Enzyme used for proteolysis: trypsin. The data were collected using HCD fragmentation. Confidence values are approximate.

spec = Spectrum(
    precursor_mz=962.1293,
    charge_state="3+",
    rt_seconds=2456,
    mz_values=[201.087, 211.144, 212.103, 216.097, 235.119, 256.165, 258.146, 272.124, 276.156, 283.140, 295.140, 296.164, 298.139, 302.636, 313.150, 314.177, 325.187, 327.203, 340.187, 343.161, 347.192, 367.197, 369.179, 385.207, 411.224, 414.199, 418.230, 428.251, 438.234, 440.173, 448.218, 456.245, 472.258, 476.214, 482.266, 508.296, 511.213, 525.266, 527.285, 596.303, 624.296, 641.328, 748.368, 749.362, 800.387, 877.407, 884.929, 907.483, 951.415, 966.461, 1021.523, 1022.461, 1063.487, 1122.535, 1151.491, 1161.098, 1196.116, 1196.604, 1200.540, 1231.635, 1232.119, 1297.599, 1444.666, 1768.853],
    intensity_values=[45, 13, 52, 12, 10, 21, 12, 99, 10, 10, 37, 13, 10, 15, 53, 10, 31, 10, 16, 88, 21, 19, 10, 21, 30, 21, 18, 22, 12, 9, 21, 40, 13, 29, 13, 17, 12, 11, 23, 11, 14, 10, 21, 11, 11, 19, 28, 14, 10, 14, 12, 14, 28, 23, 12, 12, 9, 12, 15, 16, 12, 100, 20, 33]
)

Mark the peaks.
{"y2+ +EK": 276.156, "y3+ +A": 347.192, "y4+ +A": 418.230, "y7+ +GC[Carbamidomethyl]L": 748.368, "y8+ +E": 877.407, "y9+ +W": 1063.487, "y10+ +H": 1200.540, "y11+ +P": 1297.599, "y12+ +F": 1444.666, "y15+ +PNL": 1768.853, "y15++": 884.929, "y16++ +Y": 966.461, "y19++ +PSQ": 1122.535, "b3+ +AAE": 272.124, "b4+ +A": 343.161, "b5+ +L": 456.245, "b6+ +A": 527.285, "b7+ +N": 641.328, "y2-H2O+": 258.146, "b5-H2O+": 438.234, "b7-NH3+": 624.296, "a5+": 428.251, "int. AE": 201.087, "int. NP": 212.103, "int. SQ": 216.097, "int. PH": 235.119, "int. ALA": 256.165, "int. ANP": 283.140, "int. PSQ-H2O": 295.140, "int. PSQ": 313.150, "int. PNL": 325.187, "int. AEAL": 385.207, "int. PNLF": 472.258, "int. PSQY": 476.214}

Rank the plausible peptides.
AAEALANPSQYPNLFPHWEGC[Carbamidomethyl]LAAEK
Assignment confidence: 98%

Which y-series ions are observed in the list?
y2, y3, y4, y7, y8, y9, y10, y11, y12, y15, y16 and y19.

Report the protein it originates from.
Beta'-coat protein (EmuJ_000262400, A0A087W284), residues 815 to 840.

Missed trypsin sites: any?
No.